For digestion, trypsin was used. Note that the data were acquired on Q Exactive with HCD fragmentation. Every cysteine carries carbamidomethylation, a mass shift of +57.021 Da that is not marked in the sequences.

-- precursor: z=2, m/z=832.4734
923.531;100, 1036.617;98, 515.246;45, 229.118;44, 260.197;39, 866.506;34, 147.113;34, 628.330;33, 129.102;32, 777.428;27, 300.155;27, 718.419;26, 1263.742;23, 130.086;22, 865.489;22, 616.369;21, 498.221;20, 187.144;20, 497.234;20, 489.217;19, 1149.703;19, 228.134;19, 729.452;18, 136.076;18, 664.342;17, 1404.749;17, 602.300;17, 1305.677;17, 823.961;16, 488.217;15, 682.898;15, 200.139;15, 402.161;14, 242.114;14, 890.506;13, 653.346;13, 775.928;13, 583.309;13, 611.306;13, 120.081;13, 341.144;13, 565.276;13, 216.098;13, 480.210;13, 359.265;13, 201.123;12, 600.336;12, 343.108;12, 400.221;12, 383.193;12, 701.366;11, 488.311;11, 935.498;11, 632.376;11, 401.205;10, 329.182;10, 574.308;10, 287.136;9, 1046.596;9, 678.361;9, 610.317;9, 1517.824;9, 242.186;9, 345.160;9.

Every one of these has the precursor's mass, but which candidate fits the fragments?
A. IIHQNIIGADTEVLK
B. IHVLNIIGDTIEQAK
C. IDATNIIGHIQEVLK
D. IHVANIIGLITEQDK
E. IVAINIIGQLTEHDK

C
The matched b and y ions number 9 for A, 3 for B, 25 for C, 3 for D and 3 for E.

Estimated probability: 0.99
Ions assigned:
* 129.102 = y1-H2O
* 130.086 = y1-NH3
* 147.113 = y1
* 200.139 = internal NI-CO
* 201.123 = a2
* 216.098 = internal TN
* 228.134 = internal NI
* 229.118 = b2
* 242.186 = y2-H2O
* 260.197 = y2
* 287.136 = internal ATN
* 300.155 = b3
* 329.182 = internal TNI
* 359.265 = y3
* 383.193 = b4-H2O
* 400.221 = internal ATNI
* 401.205 = b4
* 402.161 = internal DATN
* 488.311 = y4
* 497.234 = b5-H2O
* 498.221 = b5-NH3
* 515.246 = b5
* 600.336 = a6
* 610.317 = b6-H2O
* 611.306 = b6-NH3
* 616.369 = y5
* 628.330 = b6
* 632.376 = y11²⁺
* 653.346 = b12²⁺
* 682.898 = y12²⁺
* 718.419 = y13²⁺
* 729.452 = y6
* 775.928 = y14²⁺
* 823.961 = precursor-NH3²⁺
* 866.506 = y7
* 923.531 = y8
* 935.498 = b9
* 1036.617 = y9
* 1149.703 = y10
* 1263.742 = y11
* 1305.677 = b12
* 1404.749 = b13
* 1517.824 = b14